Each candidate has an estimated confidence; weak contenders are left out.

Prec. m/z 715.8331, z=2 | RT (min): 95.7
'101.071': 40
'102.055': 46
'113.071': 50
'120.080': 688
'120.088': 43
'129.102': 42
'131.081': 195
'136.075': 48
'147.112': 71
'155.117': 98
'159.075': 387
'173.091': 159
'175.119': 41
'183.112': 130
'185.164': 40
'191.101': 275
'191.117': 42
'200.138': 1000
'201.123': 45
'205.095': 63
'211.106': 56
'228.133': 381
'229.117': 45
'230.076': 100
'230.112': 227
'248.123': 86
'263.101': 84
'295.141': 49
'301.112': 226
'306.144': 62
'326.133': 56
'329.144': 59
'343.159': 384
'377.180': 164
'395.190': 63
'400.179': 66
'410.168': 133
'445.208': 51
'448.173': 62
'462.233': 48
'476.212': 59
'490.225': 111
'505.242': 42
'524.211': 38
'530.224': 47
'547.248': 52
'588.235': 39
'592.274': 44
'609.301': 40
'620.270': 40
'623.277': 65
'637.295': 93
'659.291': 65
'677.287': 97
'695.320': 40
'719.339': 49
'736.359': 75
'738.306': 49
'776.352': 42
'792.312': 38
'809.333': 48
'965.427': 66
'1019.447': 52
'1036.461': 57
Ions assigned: 191.101 = y2 +TA, 248.123 = y3 +G, 395.190 = y4 +F, 228.133 = b2 +NI, 343.159 = b3 +D, 490.225 = b4 +F, 637.295 = b5 +F, 736.359 = b6 +V, 965.427 = b8 +ND, 1036.461 = b9 +A, 173.091 = y2-H2O, 230.112 = y3-H2O, 377.180 = y4-H2O, 677.287 = y7-H2O, 776.352 = y8-H2O, 211.106 = b2-NH3, 326.133 = b3-NH3, 620.270 = b5-NH3, 719.339 = b6-NH3, 1019.447 = b9-NH3, 200.138 = a2, 462.233 = a4, 609.301 = a5, 131.081 = internal-GT-CO, 159.075 = internal-GT, 201.123 = internal-ID-CO, 205.095 = internal-FG, 229.117 = internal-ID, 230.076 = internal-ND, 263.101 = internal-DF, 295.141 = internal-FF, 301.112 = internal-NDA, 306.144 = internal-FGT, 329.144 = internal-VND, 400.179 = internal-VNDA, 410.168 = internal-DFF, 476.212 = internal-FVND, 120.080 = imm F
Possible peptides:
1. NIDFFVNDAFGTA 99%
Molecular formula: C66H91N15O21 | Bond coverage: 9 of 12 | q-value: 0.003 | Protein match: Phosphoglycerate kinase (AXG93_1543s1030, A0A176VXE6) | Neutral mass: 1429.652 Da | Order not fixed by the main ion series: N1-I2, N7-D8, T12-A13

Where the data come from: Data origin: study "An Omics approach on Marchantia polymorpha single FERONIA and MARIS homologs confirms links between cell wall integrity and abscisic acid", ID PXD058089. organism=Marchantia polymorpha. Experimental condition: run type: fraction series; material: thallus with rhizoids; pooled conditions: Tak-1, Tak-2, Mpfer-1, Mpmri-1; extract: strong cation exchange fractionation; fraction: SCX fraction 5. The peptides come from proteins digested with trypsin. MS2 spectra: HCD, acquired on Q Exactive Plus.